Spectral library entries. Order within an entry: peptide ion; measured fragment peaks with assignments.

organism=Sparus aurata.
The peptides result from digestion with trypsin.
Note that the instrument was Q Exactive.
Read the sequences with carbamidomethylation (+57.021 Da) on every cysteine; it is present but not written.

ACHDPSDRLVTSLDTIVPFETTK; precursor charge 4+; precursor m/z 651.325
187.143 (I=38) [int(TI-28)] 200.138 (I=36) 201.122 (I=32) [int(VT)] 211.143 (I=40) 215.138 (I=38) [int(TI)] 217.132 (I=84) [int(PF-28)]
223.154 (I=69) 245.127 (I=76) [int(PF)] 248.068 (I=70) 248.159 (I=32) [y2] 251.149 (I=80) 253.092 (I=118) [int(HD)]
260.195 (I=35) 269.159 (I=73) 270.143 (I=45) 349.206 (I=98) [y3] 361.687 (I=262) [y6^2+] 369.132 (I=62) [b3]
374.169 (I=97) [int(PFE)] 386.210 (I=41) 411.221 (I=49) [y7^2+] 440.259 (I=44) 457.204 (I=34) 460.238 (I=37) [y4-18]
475.217 (I=61) [int(PFET)] 478.248 (I=74) [y4] 484.158 (I=196) [b4] 526.729 (I=42) [b9^2+] 537.311 (I=233) 576.263 (I=96) [b10^2+]
625.316 (I=116) [y5] 626.787 (I=94) [b11^2+] 661.297 (I=124) [b12-18^2+] 668.824 (I=75) 670.302 (I=131) [b12^2+] 673.359 (I=32)
690.354 (I=39) 704.357 (I=59) [y6-18] 710.343 (I=44) 717.840 (I=86) [b13-18^2+] 722.368 (I=999) [y6] 726.845 (I=39) [b13^2+]
727.344 (I=45) [b13^2+ 13C] 745.878 (I=39) 771.414 (I=57) 780.388 (I=36) 780.890 (I=38) 784.357 (I=407) [b14^2+]
789.394 (I=43) 795.418 (I=79) 812.878 (I=79) 821.437 (I=239) [y7] 825.876 (I=319) [b15-18^2+] 834.881 (I=196) [b15^2+]
850.459 (I=60) 850.961 (I=71) 907.000 (I=39) 946.476 (I=32) 989.504 (I=44) 1084.557 (I=104)
1141.606 (I=35) 1151.517 (I=68) [b10] 1167.596 (I=74) 1185.605 (I=43)
ID confidence: 0.99

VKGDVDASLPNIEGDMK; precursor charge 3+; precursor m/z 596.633
129.102 (I=658) [y1-18] 130.086 (I=247) [y1-17] 136.075 (I=80) 143.044 (I=81) 147.112 (I=547) [y1] 153.101 (I=510)
175.118 (I=111) 185.055 (I=257) 187.143 (I=77) 195.039 (I=110) 201.105 (I=767) 201.121 (I=77)
202.081 (I=159) 212.065 (I=152) 212.102 (I=441) 213.049 (I=160) 218.149 (I=99) 229.099 (I=660)
229.116 (I=80) 230.076 (I=533) 260.195 (I=446) 278.152 (I=519) [y2] 280.163 (I=90) 325.185 (I=137) [int(LPN)]
344.143 (I=121) 375.222 (I=159) 376.167 (I=368) 400.214 (I=77) [b4] 402.196 (I=86) 440.139 (I=107)
443.700 (I=97) [y8-17^2+] 447.240 (I=105) 450.199 (I=254) [y4] 452.213 (I=516) [y8^2+] 454.228 (I=92) [int(PNIE)] 457.228 (I=85)
475.235 (I=124) 488.306 (I=160) 561.229 (I=87) [y5-18] 579.241 (I=313) [y5] 603.331 (I=315) 614.312 (I=102) [b6]
619.338 (I=277) 626.275 (I=263) [int(PNIEGD)] 665.792 (I=281) 673.312 (I=89) 685.351 (I=138) [b7] 692.323 (I=271) [y6]
716.415 (I=283) 718.405 (I=462) 731.344 (I=118) 754.368 (I=344) [b8-18] 758.839 (I=106) 772.378 (I=397) [b8]
806.367 (I=323) [y7] 817.470 (I=481) 857.471 (I=88) [a9] 874.483 (I=272) 885.466 (I=185) [b9] 886.392 (I=86) [y8-17]
903.419 (I=999) [y8] 961.515 (I=313) 964.541 (I=722) 1095.581 (I=202)
ID confidence: 0.99

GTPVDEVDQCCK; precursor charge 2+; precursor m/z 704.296
98.686 (I=70) 110.072 (I=69) 120.081 (I=152) 129.102 (I=121) [y1-18] 131.081 (I=77) [a2] 144.322 (I=74)
147.113 (I=106) [y1] 159.076 (I=78) [b2] 169.134 (I=715) 173.129 (I=385) 175.119 (I=84) 197.128 (I=329)
199.071 (I=96) 200.139 (I=106) 201.123 (I=173) 237.255 (I=67) 238.118 (I=146) [b3-18] 243.134 (I=93)
244.166 (I=198) 261.856 (I=66) 263.103 (I=120) 276.226 (I=65) 282.874 (I=80) 284.160 (I=498)
295.103 (I=98) 302.170 (I=164) 307.143 (I=98) [y2] 312.155 (I=251) [int(PVD)] 313.114 (I=274) 324.265 (I=75)
331.125 (I=159) 343.161 (I=99) [int(VDQ)] 369.625 (I=73) 383.229 (I=179) 407.189 (I=80) 428.250 (I=222)
441.198 (I=151) [int(PVDE)] 441.985 (I=90) 455.152 (I=66) 467.175 (I=164) [y3] 478.579 (I=74) 504.241 (I=152)
569.766 (I=68) 578.206 (I=82) [y4-17] 595.233 (I=121) [y4] 596.338 (I=141) 625.263 (I=282) [y10^2+] 635.500 (I=68)
693.392 (I=203) 694.394 (I=223) 710.258 (I=384) [y5] 722.115 (I=77) 737.184 (I=94) 753.341 (I=75)
772.435 (I=72) 790.443 (I=187) 809.330 (I=113) [y6] 847.467 (I=444) 910.421 (I=93) 962.491 (I=316)
1007.476 (I=999) 1045.576 (I=70) 1053.392 (I=650) [y8] 1152.458 (I=116) [y9]
ID confidence: 0.99